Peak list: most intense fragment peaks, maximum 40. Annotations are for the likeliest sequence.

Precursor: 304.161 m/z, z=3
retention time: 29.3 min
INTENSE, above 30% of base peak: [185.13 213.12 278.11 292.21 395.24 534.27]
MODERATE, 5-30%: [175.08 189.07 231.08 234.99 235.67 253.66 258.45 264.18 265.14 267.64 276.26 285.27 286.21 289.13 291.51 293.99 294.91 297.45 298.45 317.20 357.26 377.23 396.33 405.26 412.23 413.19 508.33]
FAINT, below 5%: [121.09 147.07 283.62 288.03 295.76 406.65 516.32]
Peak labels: {"y2": 278.11, "b4": 534.27, "y3": 377.23, "b5++": 317.20, "b4++": 267.64, "b2": 276.26, "y4++": 253.66, "b3": 405.26, "b4-H2O": 516.32, "y1": 147.07}
Sequence: KFEEVMK (firm, 99%)
Mods: none; Theoretical neutral mass: 909.4630 Da; Intensity explained: 28%; Cleavages seen: 5 of 6

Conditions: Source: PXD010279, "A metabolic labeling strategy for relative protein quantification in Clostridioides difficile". Sample species: Clostridioides difficile 630. Sample conditions: strain: 630Δerm; material: cells; extract: cytosolic protein fraction; medium: brain heart infusion (BHI) complex medium; time: late exponential phase; internal standard: 15N-labelled cells grown on 15N-CDCM. enzyme=trypsin. MS instrument: LTQ Orbitrap Velos | fragmentation: CID. Low-resolution MS/MS; allow 0.5 m/z on fragment masses.